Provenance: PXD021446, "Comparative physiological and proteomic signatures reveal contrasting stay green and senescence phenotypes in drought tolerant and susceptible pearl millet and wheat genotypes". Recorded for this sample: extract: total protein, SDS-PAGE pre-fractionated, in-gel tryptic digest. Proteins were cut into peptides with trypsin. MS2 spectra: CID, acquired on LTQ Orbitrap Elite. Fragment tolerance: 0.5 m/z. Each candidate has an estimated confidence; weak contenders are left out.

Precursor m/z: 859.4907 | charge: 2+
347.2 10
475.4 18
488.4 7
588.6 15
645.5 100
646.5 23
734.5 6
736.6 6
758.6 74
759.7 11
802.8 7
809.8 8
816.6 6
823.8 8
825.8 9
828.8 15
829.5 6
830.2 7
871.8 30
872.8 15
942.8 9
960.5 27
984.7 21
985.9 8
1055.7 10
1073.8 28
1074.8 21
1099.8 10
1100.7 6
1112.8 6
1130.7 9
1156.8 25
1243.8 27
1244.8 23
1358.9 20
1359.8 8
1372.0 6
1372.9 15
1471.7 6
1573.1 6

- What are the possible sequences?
  VFLDSGDLLLGLQSLK - 99%

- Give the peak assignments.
  y3 (347.2), y4 or b4 (475.4), y5 (588.6), y6 (645.5), y6 13C (646.5), b7 (734.5), y14 2+ (736.6), y7 (758.6), y7 13C (759.7), b8-H2O (829.5), y8 (871.8), y8 13C (872.8), y9 (984.7), b10-H2O (1055.7), b10 (1073.8), b10 13C (1074.8), y10 (1099.8), y10 13C (1100.7), b11-H2O (1112.8), b11 (1130.7), y11 (1156.8), y12 or b12 (1243.8), y13 (1358.9), y13 13C (1359.8), b13 (1372.0)

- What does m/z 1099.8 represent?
  Ion: y10. m/z: 1099.8. Corresponds to the last 10 residues (DLLLGLQSLK), charge 1+.